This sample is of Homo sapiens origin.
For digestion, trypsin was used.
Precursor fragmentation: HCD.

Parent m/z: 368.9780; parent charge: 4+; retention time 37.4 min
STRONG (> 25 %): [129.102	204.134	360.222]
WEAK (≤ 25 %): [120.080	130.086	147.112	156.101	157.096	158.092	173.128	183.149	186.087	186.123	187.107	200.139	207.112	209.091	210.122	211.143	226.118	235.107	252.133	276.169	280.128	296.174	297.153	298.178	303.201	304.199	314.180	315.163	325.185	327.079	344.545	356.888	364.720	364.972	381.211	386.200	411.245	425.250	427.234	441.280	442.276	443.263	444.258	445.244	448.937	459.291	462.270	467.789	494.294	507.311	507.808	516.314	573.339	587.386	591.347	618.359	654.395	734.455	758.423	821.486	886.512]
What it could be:
  KNAKPLSFKVGVGK - 0.99
Theoretical neutral mass: 1471.8875 Da
Error: -3.1 ppm
Matched intensity: 82%
Cleavages seen: 12 of 13
Source protein: Peptidyl-prolyl cis-trans isomerase FKBP3 (FKBP3, Q00688)
Location: 157-170
Taxon: Homo sapiens
Peak annotations: 120.080: imm F, 129.102: y1-H2O, 130.086: y1-NH3, 147.112: y1, 157.096: int. VG, 158.092: int. NA-CO, 183.149: int. PL-CO, 186.087: int. NA, 186.123: y2-H2O, 187.107: y2-NH3, 200.139: int. AK, 204.134: y2, 207.112: int. SF-CO, 211.143: int. PL, 226.118: b2-NH3, 235.107: int. SF, 276.169: int. FK, 296.174: b8^3, 297.153: b3-NH3, 303.201: y3, 314.180: b3, 344.545: y10^3, 360.222: y4, 364.720: p-NH3^4, 364.972: p-NH3^4 isotope, 411.245: y8^2, 425.250: b4-NH3, 442.276: b4, 445.244: int. PLSF, 448.937: y13^3, 459.291: y5, 462.270: int. SFKV, 467.789: y9^2, 507.311: y10-H2O^2, 507.808: b9^2, 516.314: y10^2, 573.339: int. PLSFK, 587.386: y6, 734.455: y7, 821.486: y8, 886.512: b8